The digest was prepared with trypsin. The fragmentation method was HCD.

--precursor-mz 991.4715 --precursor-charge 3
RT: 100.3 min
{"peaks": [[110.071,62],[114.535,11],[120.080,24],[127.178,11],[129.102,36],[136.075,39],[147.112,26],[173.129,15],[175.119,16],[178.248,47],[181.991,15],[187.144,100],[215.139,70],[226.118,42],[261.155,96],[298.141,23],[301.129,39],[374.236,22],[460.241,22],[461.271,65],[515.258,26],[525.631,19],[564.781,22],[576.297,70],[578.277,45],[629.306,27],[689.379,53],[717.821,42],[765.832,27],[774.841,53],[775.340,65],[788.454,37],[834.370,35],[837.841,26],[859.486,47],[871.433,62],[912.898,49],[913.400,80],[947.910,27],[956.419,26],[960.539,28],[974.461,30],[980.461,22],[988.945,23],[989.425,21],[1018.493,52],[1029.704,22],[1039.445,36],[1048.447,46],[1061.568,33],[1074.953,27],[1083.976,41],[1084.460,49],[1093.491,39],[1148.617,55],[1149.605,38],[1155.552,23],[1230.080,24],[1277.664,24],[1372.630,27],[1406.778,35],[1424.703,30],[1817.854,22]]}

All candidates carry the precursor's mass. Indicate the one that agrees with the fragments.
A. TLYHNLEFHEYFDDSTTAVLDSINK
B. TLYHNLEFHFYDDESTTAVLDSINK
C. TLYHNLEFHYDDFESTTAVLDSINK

Answer: C (TLYHNLEFHYDDFESTTAVLDSINK). Matched b and y ions: 21 for A, 22 for B and 24 for C.

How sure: 99%
Interpreted peaks: [(187.144, "a2"), (261.155, "y2"), (913.400, "b14++ isotope"), (215.139, "b2"), (576.297, "y5"), (461.271, "y4"), (775.340, "b12++ isotope"), (110.071, "imm H"), (871.433, "b7"), (1148.617, "y11"), (774.841, "b12++"), (689.379, "y6"), (1018.493, "b8"), (912.898, "b14++"), (1084.460, "b18-NH3++"), (859.486, "y8"), (1048.447, "b17-H2O++"), (578.277, "b9++"), (1083.976, "b18-H2O++"), (301.129, "int. YH"), (136.075, "imm Y"), (788.454, "y7"), (129.102, "y1-H2O"), (1061.568, "y10"), (1424.703, "y13"), (960.539, "y9"), (947.910, "b15-NH3++"), (765.832, "b12-H2O++"), (629.306, "b5"), (515.258, "b4"), (956.419, "b15++"), (147.112, "y1"), (120.080, "imm F"), (1277.664, "y12"), (1155.552, "b9"), (1817.854, "y16"), (374.236, "y3")]